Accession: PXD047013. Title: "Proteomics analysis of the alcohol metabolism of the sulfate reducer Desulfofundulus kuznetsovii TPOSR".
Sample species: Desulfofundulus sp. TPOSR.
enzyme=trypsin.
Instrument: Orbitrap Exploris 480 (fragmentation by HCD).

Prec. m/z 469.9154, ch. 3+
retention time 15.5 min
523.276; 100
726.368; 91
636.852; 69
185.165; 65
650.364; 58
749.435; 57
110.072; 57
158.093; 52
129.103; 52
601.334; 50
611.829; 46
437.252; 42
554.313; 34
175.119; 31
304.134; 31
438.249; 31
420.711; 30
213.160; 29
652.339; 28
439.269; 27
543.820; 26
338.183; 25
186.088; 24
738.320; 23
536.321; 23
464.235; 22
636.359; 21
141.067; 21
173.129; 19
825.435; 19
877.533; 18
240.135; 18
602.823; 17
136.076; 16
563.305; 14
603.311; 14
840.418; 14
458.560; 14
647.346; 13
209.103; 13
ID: NADTEKVNVVYR
Match confidence: confident
Runners-up: none found
Modifications: none
Protein match: Ribosome hibernation promoting factor (hpf, A0A1M6BYM2)
Protein positions: 149-160
Precursor neutral mass: 1406.724 Da
Termini: one end was not made by the enzyme
Order taken from the database: T4-E5
Fragment ions:
523.276; 100 "unknown"
726.368; 91 "unknown"
636.852; 69 "unknown"
185.165; 65 "unknown"
650.364; 58 "y(5)"
749.435; 57 "y(6)"
110.072; 57 "unknown"
158.093; 52 "a(2)"
129.103; 52 "unknown"
601.334; 50 "unknown"
611.829; 46 "y(10)++"
437.252; 42 "y(3)"
554.313; 34 "y(9)++"
175.119; 31 "y(1)"
304.134; 31 "unknown"
438.249; 31 "unknown"
420.711; 30 "unknown"
213.160; 29 "unknown"
652.339; 28 "unknown"
439.269; 27 "y(7)++"
543.820; 26 "unknown"
338.183; 25 "y(2)"
186.088; 24 "b(2)"
738.320; 23 "unknown"
536.321; 23 "y(4)"
464.235; 22 "precursor-NH3+++"
636.359; 21 "unknown"
141.067; 21 "unknown"
173.129; 19 "unknown"
825.435; 19 "unknown"
877.533; 18 "y(7)"
240.135; 18 "unknown"
602.823; 17 "y(10)-H2O++"
136.076; 16 "imm. Y"
563.305; 14 "unknown"
603.311; 14 "y(10)-NH3++"
840.418; 14 "unknown"
458.560; 14 "unknown"
647.346; 13 "y(11)++"
209.103; 13 "unknown"